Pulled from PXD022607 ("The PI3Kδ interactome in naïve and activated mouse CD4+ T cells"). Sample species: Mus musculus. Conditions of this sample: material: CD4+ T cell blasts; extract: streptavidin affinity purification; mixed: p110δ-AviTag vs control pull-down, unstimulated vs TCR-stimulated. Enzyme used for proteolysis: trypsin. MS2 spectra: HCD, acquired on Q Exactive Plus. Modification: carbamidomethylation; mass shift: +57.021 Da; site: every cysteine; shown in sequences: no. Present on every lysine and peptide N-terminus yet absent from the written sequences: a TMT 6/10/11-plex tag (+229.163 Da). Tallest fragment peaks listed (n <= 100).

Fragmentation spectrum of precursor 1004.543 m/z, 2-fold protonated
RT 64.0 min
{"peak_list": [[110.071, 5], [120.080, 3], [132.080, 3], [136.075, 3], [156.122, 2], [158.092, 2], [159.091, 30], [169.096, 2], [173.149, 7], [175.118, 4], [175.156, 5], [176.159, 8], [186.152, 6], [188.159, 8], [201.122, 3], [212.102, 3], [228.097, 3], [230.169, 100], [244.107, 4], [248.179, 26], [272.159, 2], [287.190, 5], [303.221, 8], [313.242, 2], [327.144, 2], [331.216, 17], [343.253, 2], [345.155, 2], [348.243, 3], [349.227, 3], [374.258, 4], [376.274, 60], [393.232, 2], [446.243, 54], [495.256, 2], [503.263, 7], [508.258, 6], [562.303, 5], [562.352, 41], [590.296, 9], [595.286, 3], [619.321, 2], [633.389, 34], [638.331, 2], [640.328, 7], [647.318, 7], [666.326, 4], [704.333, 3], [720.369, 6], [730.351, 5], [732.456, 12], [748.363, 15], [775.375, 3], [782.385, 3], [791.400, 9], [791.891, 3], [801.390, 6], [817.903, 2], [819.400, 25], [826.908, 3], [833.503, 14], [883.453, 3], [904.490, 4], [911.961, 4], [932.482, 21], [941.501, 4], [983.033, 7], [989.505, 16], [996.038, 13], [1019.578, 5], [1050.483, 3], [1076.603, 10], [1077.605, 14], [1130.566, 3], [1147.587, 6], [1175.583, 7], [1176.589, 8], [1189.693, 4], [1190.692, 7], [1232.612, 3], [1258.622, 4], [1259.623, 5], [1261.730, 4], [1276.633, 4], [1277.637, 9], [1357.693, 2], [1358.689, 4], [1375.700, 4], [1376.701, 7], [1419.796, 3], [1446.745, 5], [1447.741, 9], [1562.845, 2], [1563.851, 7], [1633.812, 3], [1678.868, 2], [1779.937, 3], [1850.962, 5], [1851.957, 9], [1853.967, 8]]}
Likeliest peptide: TDGSGTALGWTVAWK
Confidence: 0.99
Calculated mass: 2007.0831 Da
Intensity explained: 71%
Backbone bonds with an ion: 14 of 14
Species: Streptomyces avidinii
Specificity: one end was not made by the enzyme
Stretches of unproven order: none
Peak annotations:
230.17  whole tag
376.27  y1
446.24  b2
562.35  y2
633.39  y3
159.09  W immonium
819.40  b7
932.48  b8
331.22  b1
989.51  b9
748.36  b6
833.50  y5
1077.61  y7 13C
996.04  precursor-17^2
732.46  y4
1076.60  y7
590.30  b4
303.22  a1
1176.59  b10 13C
503.26  b3
1376.70  b12 13C
647.32  b5
1175.58  b10
720.37  a6
1147.59  a10
801.39  b7-18
730.35  b6-18
1019.58  y6
1259.62  b11-18 13C
562.30  a4
1446.75  b13
1375.70  b12
1358.69  b12-18 13C
904.49  a8
1276.63  b11
244.11  internal-GW
1258.62  b11-18
1189.69  y8
201.12  internal-TV
1357.69  b12-18
619.32  a5
327.14  internal-GWT-18
1562.85  y13
345.16  internal-GWT
272.16  internal-TVA